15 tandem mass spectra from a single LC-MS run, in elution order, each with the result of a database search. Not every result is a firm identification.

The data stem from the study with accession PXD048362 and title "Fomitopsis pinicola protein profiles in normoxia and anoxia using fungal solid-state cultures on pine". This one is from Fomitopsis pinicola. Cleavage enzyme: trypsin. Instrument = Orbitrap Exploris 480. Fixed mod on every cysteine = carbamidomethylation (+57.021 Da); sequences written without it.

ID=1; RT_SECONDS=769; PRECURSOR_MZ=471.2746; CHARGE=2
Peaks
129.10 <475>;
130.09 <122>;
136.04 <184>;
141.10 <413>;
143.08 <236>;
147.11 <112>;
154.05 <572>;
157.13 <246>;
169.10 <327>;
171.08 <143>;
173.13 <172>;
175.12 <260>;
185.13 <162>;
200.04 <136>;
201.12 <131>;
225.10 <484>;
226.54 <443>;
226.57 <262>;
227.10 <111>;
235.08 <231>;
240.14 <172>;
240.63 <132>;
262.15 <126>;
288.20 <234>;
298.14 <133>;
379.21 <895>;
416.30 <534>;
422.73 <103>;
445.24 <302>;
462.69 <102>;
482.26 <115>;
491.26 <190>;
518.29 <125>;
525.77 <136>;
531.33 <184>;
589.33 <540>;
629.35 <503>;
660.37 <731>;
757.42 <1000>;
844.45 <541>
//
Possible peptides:
1. IAPAAATQAK: 99%
Formula: C41H72N12O13; Monoisotopic mass: 940.5342 Da; Matched intensity: 39%; Cleavages seen: 5 of 9; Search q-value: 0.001; Protein: Homoaconitase, mitochondrial (FOMPIDRAFT_1024945, S8FGY8); Residues: 502-511
Assignments: 129.10 (y1-H2O) | 130.09 (y1-NH3) | 147.11 (y1) | 157.13 (a2) | 185.13 (b2) | 201.12 (y2-NH3) | 240.14 (internal-APA) | 379.21 (y8++) | 518.29 (y5) | 589.33 (y6) | 660.37 (y7) | 757.42 (y8)

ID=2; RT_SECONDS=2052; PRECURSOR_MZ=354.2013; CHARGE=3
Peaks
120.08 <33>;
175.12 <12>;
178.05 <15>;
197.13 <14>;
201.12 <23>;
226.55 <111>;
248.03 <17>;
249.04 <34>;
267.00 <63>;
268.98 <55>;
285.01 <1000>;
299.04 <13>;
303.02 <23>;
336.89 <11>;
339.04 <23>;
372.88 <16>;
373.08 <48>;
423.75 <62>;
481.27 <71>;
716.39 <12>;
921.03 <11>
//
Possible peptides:
1. VDLSARPFR: 90%
Formula: C47H77N15O13; Monoisotopic mass: 1059.5825 Da; Matched intensity: 11%; Cleavages seen: 3 of 8; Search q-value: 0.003
Assignments: 120.08 (imm(F)) | 175.12 (y1) | 423.75 (y7++) | 481.27 (y8++) | 716.39 (y6-NH3)

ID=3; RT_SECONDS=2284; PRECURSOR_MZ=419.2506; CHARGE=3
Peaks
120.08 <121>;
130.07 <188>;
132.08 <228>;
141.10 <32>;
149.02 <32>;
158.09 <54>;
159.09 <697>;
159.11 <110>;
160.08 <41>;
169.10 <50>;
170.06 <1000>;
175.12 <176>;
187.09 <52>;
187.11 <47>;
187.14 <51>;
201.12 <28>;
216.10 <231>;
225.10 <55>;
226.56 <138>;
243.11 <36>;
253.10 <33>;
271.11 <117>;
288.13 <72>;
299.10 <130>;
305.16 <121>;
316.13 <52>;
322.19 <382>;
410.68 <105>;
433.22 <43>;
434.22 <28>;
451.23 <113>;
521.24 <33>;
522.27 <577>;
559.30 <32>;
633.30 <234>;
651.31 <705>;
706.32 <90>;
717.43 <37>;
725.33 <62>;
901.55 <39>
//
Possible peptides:
1. SVAPALTEALRK: 70%
2. none of these: 30%
Assignments: 159.11 (a2) | 169.10 (b2-H2O) | 187.11 (b2) | 717.43 (y6) | 901.55 (y8)

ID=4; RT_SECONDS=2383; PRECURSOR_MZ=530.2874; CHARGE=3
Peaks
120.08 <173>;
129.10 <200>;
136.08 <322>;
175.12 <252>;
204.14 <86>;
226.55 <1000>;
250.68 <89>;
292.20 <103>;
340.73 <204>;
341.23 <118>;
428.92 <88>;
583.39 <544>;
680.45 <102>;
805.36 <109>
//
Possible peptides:
1. IYHSYASSPPLVVR: 60%
2. none of these: 40%
Assignments: 136.08 (imm(Y)) | 175.12 (y1) | 292.20 (y5++) | 340.73 (y6++) | 583.39 (y5) | 680.45 (y6)

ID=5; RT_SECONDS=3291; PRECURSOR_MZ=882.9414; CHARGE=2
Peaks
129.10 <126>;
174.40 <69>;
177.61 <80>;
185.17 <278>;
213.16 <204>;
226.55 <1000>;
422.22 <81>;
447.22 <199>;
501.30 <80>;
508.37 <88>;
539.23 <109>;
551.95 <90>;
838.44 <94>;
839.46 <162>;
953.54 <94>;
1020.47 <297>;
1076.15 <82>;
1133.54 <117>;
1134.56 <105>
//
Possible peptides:
1. LVANSFLGDQSSVGGEGK: 60%
2. none of these: 40%
Assignments: 129.10 (y1-H2O) | 185.17 (a2) | 213.16 (b2) | 447.22 (y5) | 1020.47 (y11) | 1133.54 (y12)

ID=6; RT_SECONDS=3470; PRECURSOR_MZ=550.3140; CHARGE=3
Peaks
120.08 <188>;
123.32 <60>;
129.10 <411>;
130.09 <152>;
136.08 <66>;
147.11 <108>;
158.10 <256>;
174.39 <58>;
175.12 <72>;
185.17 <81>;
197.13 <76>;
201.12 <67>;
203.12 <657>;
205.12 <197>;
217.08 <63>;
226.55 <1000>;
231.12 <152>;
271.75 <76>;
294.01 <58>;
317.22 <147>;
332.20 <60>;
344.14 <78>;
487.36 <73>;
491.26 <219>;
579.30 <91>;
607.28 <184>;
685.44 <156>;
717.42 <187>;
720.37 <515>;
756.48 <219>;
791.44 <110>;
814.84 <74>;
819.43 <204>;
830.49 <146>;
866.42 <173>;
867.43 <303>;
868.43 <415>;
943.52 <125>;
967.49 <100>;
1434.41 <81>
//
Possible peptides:
1. TDRYALVLDDLKVK: 99%
Formula: C74H125N19O23; Monoisotopic mass: 1647.9196 Da; Matched intensity: 31%; Cleavages seen: 7 of 13; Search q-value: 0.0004; Protein: Putative peroxiredoxin (FOMPIDRAFT_1169842, S8DNX1); Residues: 136-149
Assignments: 129.10 (y1-H2O) | 130.09 (y1-NH3) | 136.08 (imm(Y)) | 147.11 (y1) | 217.08 (b2) | 344.14 (internal-LDD) | 487.36 (y4) | 607.28 (b5) | 717.42 (y6) | 720.37 (b6) | 791.44 (a7) | 819.43 (b7) | 830.49 (y7)

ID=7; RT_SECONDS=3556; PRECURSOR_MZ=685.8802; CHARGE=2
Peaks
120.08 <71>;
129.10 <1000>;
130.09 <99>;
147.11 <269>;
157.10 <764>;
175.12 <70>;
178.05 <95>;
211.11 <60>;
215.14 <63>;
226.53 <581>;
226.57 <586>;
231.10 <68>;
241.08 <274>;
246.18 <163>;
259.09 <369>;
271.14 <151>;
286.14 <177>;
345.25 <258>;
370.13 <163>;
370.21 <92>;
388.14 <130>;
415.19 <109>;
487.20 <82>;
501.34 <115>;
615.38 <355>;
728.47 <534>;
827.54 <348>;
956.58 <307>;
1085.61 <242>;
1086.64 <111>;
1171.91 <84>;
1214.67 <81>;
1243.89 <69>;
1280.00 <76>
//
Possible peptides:
1. GVEEEVINGVVVK: 99%
Formula: C60H103N15O21; Monoisotopic mass: 1369.7453 Da; Matched intensity: 76%; Cleavages seen: 10 of 12; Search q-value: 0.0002; Protein: Fe2OG dioxygenase domain-containing protein (FOMPIDRAFT_1119271, S8FUY4); Residues: 348-360
Assignments: 129.10 (a2) | 130.09 (y1-NH3) | 147.11 (y1) | 157.10 (b2) | 231.10 (internal-EE-CO) | 241.08 (internal-EE-H2O) | 246.18 (y2) | 259.09 (internal-EE) | 271.14 (internal-NGV) | 286.14 (b3) | 345.25 (y3) | 370.13 (internal-EEE-H2O) | 370.21 (internal-NGVV) | 388.14 (internal-EEE) | 415.19 (b4) | 501.34 (y5) | 615.38 (y6) | 728.47 (y7) | 827.54 (y8) | 956.58 (y9) | 1085.61 (y10) | 1214.67 (y11)

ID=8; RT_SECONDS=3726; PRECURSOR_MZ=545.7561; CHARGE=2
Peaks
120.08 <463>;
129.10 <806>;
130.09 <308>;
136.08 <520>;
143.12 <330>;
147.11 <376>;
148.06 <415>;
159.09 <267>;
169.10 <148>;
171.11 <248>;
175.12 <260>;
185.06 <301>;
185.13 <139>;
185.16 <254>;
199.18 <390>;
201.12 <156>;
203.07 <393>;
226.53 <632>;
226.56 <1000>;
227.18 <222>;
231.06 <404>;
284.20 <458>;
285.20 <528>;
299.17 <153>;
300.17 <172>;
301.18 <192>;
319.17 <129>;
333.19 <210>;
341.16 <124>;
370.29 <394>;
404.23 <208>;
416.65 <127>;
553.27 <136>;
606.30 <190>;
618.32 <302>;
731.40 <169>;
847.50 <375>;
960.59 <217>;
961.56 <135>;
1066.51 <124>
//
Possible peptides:
1. DDELDVAWK: 99%
Formula: C48H71N11O18; Monoisotopic mass: 1089.4979 Da; Matched intensity: 28%; Cleavages seen: 6 of 8; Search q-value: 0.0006
Assignments: 129.10 (y1-H2O) | 130.09 (y1-NH3) | 147.11 (y1) | 159.09 (imm(W)) | 203.07 (a2) | 231.06 (b2) | 333.19 (y2) | 404.23 (y3) | 618.32 (y5) | 731.40 (y6)

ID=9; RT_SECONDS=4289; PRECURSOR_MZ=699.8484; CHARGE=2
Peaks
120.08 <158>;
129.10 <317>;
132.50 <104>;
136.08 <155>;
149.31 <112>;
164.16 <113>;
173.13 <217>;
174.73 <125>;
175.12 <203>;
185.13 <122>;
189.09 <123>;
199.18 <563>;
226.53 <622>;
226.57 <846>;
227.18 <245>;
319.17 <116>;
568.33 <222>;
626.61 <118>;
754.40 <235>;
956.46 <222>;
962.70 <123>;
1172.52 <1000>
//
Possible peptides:
1. ILSESDADFFVR: 90%
Formula: C63H95N15O21; Monoisotopic mass: 1397.6827 Da; Matched intensity: 47%; Cleavages seen: 5 of 11; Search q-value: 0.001; Protein: GST N-terminal domain-containing protein (FOMPIDRAFT_48283, S8E1V7); Residues: 136-147
Assignments: 120.08 (imm(F)) | 175.12 (y1) | 199.18 (a2) | 227.18 (b2) | 568.33 (y4) | 754.40 (y6) | 956.46 (y8) | 1172.52 (y10)

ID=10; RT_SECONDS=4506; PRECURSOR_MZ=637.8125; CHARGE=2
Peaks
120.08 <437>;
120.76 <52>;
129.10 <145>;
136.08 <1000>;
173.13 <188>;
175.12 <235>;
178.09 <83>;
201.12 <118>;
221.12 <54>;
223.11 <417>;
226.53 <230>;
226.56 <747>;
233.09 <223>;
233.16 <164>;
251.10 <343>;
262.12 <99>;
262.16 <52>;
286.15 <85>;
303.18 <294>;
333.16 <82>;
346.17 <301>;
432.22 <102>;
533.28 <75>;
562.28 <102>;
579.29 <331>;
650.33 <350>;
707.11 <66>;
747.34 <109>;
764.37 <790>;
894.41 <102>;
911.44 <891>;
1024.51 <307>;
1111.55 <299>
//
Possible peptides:
1. YSLFNAFEQR: 99%
Formula: C59H83N15O17; Monoisotopic mass: 1273.6091 Da; Matched intensity: 80%; Cleavages seen: 9 of 9; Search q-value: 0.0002; Protein: Protein YOP1 (FOMPIDRAFT_1124144, S8E4K5); Residues: 33-42
Assignments: 120.08 (imm(F)) | 136.08 (imm(Y)) | 173.13 (internal-SL-CO) | 175.12 (y1) | 201.12 (internal-SL) | 223.11 (a2) | 233.09 (b2-H2O) | 251.10 (b2) | 262.12 (internal-FN) | 286.15 (y2-NH3) | 303.18 (y2) | 333.16 (internal-FNA) | 346.17 (b3-H2O) | 432.22 (y3) | 579.29 (y4) | 650.33 (y5) | 747.34 (y6-NH3) | 764.37 (y6) | 894.41 (y7-NH3) | 911.44 (y7) | 1024.51 (y8) | 1111.55 (y9)

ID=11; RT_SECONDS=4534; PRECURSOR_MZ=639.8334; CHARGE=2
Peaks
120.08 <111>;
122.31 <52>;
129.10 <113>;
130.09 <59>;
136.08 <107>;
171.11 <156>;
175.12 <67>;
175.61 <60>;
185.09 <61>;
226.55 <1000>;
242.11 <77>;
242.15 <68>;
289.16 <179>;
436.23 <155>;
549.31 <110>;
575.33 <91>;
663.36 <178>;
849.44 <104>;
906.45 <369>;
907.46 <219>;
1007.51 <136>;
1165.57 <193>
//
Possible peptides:
1. IGTTGWNLFGGR: 99%
Formula: C58H87N17O16; Monoisotopic mass: 1277.6517 Da; Matched intensity: 38%; Cleavages seen: 9 of 11; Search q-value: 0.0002; Protein: RING-CH-type domain-containing protein (FOMPIDRAFT_161615, S8E647); Residues: 213-224
Assignments: 120.08 (imm(F)) | 171.11 (b2) | 175.12 (y1) | 289.16 (y3) | 436.23 (y4) | 549.31 (y5) | 663.36 (y6) | 849.44 (y7) | 1007.51 (y9) | 1165.57 (y11)

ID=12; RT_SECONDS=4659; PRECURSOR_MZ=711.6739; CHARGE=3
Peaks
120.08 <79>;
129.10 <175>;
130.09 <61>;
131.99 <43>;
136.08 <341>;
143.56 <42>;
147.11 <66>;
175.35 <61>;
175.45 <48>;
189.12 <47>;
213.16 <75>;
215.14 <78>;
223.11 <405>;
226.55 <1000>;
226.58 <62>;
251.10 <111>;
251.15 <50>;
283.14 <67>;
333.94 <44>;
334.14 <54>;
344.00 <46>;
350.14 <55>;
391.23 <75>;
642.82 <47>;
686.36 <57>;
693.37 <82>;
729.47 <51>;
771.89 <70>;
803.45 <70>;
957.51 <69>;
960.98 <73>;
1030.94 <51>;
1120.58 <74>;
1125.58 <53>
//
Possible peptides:
1. SYYDAYLHYFHGVLQEK: 90%
Formula: C102H137N23O28; Monoisotopic mass: 2132.0003 Da; Matched intensity: 38%; Cleavages seen: 4 of 16; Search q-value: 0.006; Protein: Oxidoreductase AflY (FOMPIDRAFT_1025427, S8FCW0); Residues: 111-127
Assignments: 120.08 (imm(F)) | 129.10 (y1-H2O) | 130.09 (y1-NH3) | 136.08 (imm(Y)) | 147.11 (y1) | 223.11 (a2) | 251.10 (b2) | 350.14 (internal-YDA) | 957.51 (y8) | 1120.58 (y9)

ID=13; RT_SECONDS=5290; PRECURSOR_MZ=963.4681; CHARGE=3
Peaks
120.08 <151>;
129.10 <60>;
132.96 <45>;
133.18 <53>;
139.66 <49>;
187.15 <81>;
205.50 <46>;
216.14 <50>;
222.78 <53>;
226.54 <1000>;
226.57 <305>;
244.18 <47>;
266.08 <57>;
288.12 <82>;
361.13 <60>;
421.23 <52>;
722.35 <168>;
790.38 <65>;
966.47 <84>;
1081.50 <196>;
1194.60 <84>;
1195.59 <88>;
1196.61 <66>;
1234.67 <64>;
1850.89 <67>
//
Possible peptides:
1. ESAFSTSISKPETDLTIDMLTSNSWK: 60%
2. none of these: 40%
Assignments: 120.08 (imm(F)) | 129.10 (y1-H2O) | 288.12 (b3) | 722.35 (y6) | 966.47 (y8) | 1081.50 (y9) | 1194.60 (y10) | 1850.89 (y16)

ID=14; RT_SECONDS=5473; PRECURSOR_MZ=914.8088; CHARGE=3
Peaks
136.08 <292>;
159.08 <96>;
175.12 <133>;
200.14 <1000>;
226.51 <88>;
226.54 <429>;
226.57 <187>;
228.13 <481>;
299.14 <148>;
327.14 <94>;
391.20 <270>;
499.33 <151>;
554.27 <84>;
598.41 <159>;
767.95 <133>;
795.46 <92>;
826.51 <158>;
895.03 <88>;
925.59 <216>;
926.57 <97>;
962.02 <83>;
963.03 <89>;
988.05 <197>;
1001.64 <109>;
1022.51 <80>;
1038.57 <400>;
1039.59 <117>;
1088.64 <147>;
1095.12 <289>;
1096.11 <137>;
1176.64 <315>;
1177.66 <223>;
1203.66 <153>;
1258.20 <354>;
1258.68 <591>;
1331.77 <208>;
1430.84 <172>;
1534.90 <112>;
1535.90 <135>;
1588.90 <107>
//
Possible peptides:
1. SASAEFNILCDPEAAQIVLDVPVRK: 90%
Formula: C120H196N32O39S; Monoisotopic mass: 2741.4058 Da; Matched intensity: 17%; Cleavages seen: 7 of 24; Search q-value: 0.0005; Protein: Inosine/uridine-preferring nucleoside hydrolase domain-containing protein (FOMPIDRAFT_1131350, S8DRW8); Residues: 178-202
Assignments: 159.08 (b2) | 299.14 (b4-H2O) | 499.33 (y4) | 598.41 (y5) | 767.95 (y14++) | 826.51 (y7) | 925.59 (y8) | 962.02 (y17++) | 1534.90 (y14) | 1535.90 (y14 13C)
Probable second peptide in the scan: NIYYLTGESLSAVKDSPFLEVLKR [z=3] - 175.12 (y1) | 228.13 (b2) | 391.20 (b3) | 1088.64 (y9) | 1331.77 (y11) | 1430.84 (y12)

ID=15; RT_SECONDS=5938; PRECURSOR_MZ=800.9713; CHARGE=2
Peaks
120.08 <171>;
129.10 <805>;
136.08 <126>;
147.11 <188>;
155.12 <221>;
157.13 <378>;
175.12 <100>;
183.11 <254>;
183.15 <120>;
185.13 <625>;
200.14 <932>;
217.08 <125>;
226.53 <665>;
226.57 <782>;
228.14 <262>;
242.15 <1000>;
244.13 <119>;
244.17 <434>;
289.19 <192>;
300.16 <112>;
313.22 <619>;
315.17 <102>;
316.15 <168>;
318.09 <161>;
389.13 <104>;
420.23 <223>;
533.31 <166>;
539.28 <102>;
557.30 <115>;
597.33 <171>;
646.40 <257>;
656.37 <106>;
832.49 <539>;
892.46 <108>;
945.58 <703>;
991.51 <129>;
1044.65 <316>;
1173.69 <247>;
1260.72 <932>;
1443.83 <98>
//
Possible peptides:
1. LAGVSEVLSVLLMAAK: 99%
Formula: C72H129N17O21S; Monoisotopic mass: 1599.9270 Da; Matched intensity: 65%; Cleavages seen: 12 of 15; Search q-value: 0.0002
Assignments: 129.10 (y1-H2O) | 147.11 (y1) | 157.13 (a2) | 185.13 (b2) | 200.14 (y2-H2O) | 217.08 (internal-SE) | 228.14 (internal-AGV) | 242.15 (b3) | 289.19 (y3) | 315.17 (internal-AGVS) | 316.15 (internal-VSE) | 420.23 (y4) | 533.31 (y5) | 539.28 (b6-H2O) | 557.30 (b6) | 646.40 (y6) | 656.37 (b7) | 832.49 (y8) | 945.58 (y9) | 1044.65 (y10) | 1173.69 (y11) | 1260.72 (y12)